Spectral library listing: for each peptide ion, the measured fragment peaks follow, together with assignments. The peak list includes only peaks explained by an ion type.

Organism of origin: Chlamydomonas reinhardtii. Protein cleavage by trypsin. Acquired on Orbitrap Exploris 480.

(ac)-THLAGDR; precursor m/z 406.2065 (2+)
158.0927 3 y1-NH3
175.1194 19 y1
223.1555 4 int. HL-CO
251.1508 4 int. HL
253.1297 4 a2
263.1142 19 b2-H2O
272.1357 2 y2-H2O
273.1201 2 y2-NH3
281.1250 5 b2
330.1414 3 y3-NH3
334.6778 21 y6++
347.1676 6 y3
376.1989 3 b3-H2O
394.2088 1 b3
397.2017 16 precursor-H2O++
401.1791 3 y4-NH3
418.2050 40 y4
513.2789 1 y5-H2O
514.2625 2 y5-NH3
531.2894 100 y5
668.3490 4 y6
Est. probability: 0.90